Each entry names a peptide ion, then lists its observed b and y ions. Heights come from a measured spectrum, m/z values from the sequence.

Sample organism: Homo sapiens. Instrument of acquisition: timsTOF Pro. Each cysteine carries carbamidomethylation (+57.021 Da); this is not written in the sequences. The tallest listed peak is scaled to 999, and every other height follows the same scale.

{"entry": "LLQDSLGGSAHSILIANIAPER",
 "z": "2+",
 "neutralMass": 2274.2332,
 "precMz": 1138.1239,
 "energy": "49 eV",
 "m_z": [883.500,557.293,942.489,699.378,401.214,472.251,670.377,1392.748,871.452,1279.664,585.336,1196.700,770.416,996.584,1079.548,1166.580,1333.759,1548.849,784.420,1605.871],
 "height": [999,819,781,743,602,602,602,589,551,525,512,346,333,307,295,269,166,166,141,128],
 "ion": ["y8","b5","b10","y6","y3","y4","b6","b14","b9","b13","y5","y11","y7","y9","b11","b12","y12","y15","b8","y16"]}

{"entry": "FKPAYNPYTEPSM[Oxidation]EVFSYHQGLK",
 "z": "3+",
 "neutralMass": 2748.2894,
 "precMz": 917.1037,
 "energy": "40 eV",
 "m_z": [582.336,490.253,276.171,979.500,1071.994,539.788,1237.570,677.827,769.869,1217.046,604.309,606.290,836.372,959.440,721.367,445.277,317.218,1207.611,491.245,1211.573,981.483,1189.044,834.390,745.399,818.420,1014.972,832.431,1082.531,884.914,885.906,1395.658,607.324,1078.568,966.446,698.333,771.850,1441.678],
 "height": [999,959,912,808,618,600,497,491,450,439,433,433,416,387,375,358,352,352,329,323,300,300,294,289,237,231,219,219,214,214,202,185,167,75,64,58,58],
 "ion": ["y5","y8++","b2","y8","y18++","y9++","y21++","y11++","y13++","b20++","y10++","b10++","b14++","b16++","b6","y4","y3","y10","b8++","b10","b8","y20++","y14++","y6","b7","y17++","y7","b9","y15++","b15++","b12","b5","y9","y16++","b12++","b13++","y12"]}

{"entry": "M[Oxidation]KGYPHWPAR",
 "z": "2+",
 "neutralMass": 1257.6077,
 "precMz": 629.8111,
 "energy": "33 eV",
 "m_z": [763.400,276.138,529.288,496.222,983.485,333.159,343.209,666.347,730.334,926.463,1111.580,916.413],
 "height": [999,757,628,578,578,500,435,371,293,271,271,228],
 "ion": ["y6","b2","y4","b4","y8","b3","y3","y5","b6","y7","y9","b7"]}

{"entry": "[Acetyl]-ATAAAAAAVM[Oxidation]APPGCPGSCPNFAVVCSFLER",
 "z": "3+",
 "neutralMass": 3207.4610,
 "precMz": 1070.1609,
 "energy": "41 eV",
 "m_z": [570.288,740.394,641.325,499.251,1126.008,357.177,719.861,958.466,1235.045,428.214,887.429,920.429,1426.653,1080.551,1161.527,1438.715,651.346,286.140,799.876,910.445,1009.514,811.377,1000.445,564.314,417.246,1284.579,1355.616,1077.482,1320.097],
 "height": [999,873,831,668,620,479,479,442,442,426,389,373,373,363,358,310,305,300,300,284,279,268,263,226,221,195,147,121,58],
 "ion": ["b7","b9","b8","b6","y20++","b4","y12++","b11","y22++","b5","b10","y16++","y27++","y9","y21++","y12","y5","b3","y13++","y7","y8","y6","y17++","y4","y3","y23++","y25++","y19++","y24++"]}

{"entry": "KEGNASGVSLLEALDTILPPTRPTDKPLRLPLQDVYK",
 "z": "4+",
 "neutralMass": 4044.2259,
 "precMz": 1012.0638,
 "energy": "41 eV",
 "m_z": [528.788,735.446,472.246,628.828,793.407,1056.568,1369.732,593.309,409.245,644.300,587.278,862.467,1338.758,500.246,849.949,1288.682,1281.244,1185.611,1117.636,943.484,743.368],
 "height": [999,999,900,886,886,774,774,760,746,746,732,676,647,633,633,619,605,535,324,155,141],
 "ion": ["b11++","y12++","b10++","b13++","b16++","b11","b14","b12++","y3","b7","b6","y7","y23++","b5","b17++","b25++","y22++","b12","y19++","b10","b8"]}

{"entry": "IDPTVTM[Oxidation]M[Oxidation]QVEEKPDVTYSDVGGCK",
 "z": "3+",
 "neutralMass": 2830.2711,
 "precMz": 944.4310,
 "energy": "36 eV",
 "m_z": [649.290,713.338,1153.503,873.900,767.860,526.287,923.434,1102.979,520.255,842.380,427.219,1253.561,722.314,885.377,1302.087],
 "height": [999,987,952,799,705,694,694,694,576,552,540,423,329,329,153],
 "ion": ["y12++","y13++","y20++","b15++","b13++","b5","b16++","y19++","y5","y15++","b4","y22++","y7","y8","y23++"]}

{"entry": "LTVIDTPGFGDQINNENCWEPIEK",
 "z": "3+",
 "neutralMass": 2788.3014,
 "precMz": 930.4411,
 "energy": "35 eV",
 "m_z": [486.292,643.366,615.335,716.812,1073.979,740.419,961.445,801.414,427.292,481.226,996.941,773.354,1182.016,542.318,276.155,1025.452,1357.700,215.139,944.509,1471.743,602.769,1075.488,1238.558,538.247,894.896,389.239,923.407,797.440,314.207,1116.557,1204.530,1288.092,1244.616,659.790,1124.502,1432.616,1001.530,837.383,1318.573],
 "height": [999,420,389,348,252,247,235,228,223,221,214,197,185,168,154,151,151,144,142,139,137,130,130,127,127,110,103,96,94,91,89,79,65,62,60,60,55,31,31],
 "ion": ["y4","b6","y5","y11++","y18++","b7","y7","y6","b4","y7++","y16++","y12++","y20++","b5","y2","y17++","b13","b2","b9","b14","y9++","y8","y21++","y8++","y14++","y3","y15++","b8","b3","b11","y9","y22++","b12","y10++","y19++","y11","b10","y13++","y10"]}

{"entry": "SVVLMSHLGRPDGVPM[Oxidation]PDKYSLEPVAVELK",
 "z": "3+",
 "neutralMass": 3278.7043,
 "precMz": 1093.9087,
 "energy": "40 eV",
 "m_z": [1178.615,755.466,794.435,916.479,260.197,1263.667,1292.678,846.932,1017.019,1100.564,399.260,724.888,884.509,994.524,488.308,559.345,1446.243,1198.609,1361.191,646.843,867.476,1247.688,617.333,1441.233],
 "height": [999,938,925,801,765,752,728,691,691,654,592,579,579,518,506,481,456,432,358,321,296,284,271,123],
 "ion": ["y21++","y7","y14++","y16++","y2","y23++","b12","b16++","b19++","y20++","b4","b14++","y8","y18++","y4","y5","b27++","b22++","b25++","b12++","b8","y11","b6","y26++"]}

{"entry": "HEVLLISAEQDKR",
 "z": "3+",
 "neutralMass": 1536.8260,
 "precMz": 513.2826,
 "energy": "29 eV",
 "m_z": [592.345,833.411,479.261,366.177,746.379,303.214,338.175,546.299,267.109,675.342,946.495,417.209,636.370,373.693,396.734,473.751,705.429,863.499,1059.579,700.891,792.461,418.241,618.317,586.835],
 "height": [999,993,949,833,590,551,430,402,400,391,240,221,221,201,197,166,145,136,91,84,74,58,58,50],
 "ion": ["b5","y7","b4","b3","y6","y2","y5++","y4","b2","y5","y8","y7++","y11++","y6++","b7++","y8++","b6","b8","y9","y12++","b7","y3","b11++","y10++"]}

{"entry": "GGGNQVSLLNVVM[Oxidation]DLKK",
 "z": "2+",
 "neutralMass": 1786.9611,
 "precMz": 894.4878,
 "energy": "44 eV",
 "m_z": [513.242,962.534,414.173,650.354,1275.734,749.423,286.115,275.208,600.274,388.292,1188.702,848.491,503.319,1075.618,826.442,1039.553,713.358,940.485,1138.621,1513.768,1502.861,1374.802],
 "height": [999,910,748,731,727,672,642,591,570,561,544,519,412,395,378,162,153,128,94,89,47,42],
 "ion": ["b6","y8","b5","y5","y11","y6","b4","y2","b7","y3","y10","y7","y4","y9","b9","b11","b8","b10","b12","b15","y13","y12"]}